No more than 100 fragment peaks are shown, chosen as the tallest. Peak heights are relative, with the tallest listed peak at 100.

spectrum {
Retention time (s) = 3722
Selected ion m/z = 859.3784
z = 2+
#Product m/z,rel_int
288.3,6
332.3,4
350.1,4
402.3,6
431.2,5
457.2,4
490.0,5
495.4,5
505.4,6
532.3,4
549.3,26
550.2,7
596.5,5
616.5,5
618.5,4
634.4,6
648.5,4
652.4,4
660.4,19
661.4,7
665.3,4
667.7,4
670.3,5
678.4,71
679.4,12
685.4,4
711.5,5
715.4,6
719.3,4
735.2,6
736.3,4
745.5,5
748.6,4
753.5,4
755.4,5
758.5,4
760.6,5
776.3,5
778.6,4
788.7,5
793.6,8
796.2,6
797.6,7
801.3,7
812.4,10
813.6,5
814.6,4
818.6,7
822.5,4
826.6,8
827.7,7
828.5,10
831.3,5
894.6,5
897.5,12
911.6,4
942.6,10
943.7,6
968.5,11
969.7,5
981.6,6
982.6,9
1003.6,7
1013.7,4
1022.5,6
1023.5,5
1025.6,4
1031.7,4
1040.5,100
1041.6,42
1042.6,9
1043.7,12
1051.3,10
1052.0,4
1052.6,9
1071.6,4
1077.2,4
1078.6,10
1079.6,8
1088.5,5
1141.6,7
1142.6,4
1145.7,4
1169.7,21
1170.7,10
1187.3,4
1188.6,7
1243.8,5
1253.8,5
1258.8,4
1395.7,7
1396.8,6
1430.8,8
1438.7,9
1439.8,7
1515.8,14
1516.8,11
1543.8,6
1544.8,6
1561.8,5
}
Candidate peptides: unassigned
Observed mass: 1716.742 Da

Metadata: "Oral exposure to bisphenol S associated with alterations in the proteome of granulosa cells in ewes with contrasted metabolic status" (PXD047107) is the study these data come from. Source organism: Ovis aries. Conditions of this sample: strain: Ile-de-France; material: granulosa cells from preovulatory follicles; fraction: gel band 3. Digestion protease: trypsin. The peptides were measured on LTQ Orbitrap Velos. Fragment tolerance: 0.5 m/z.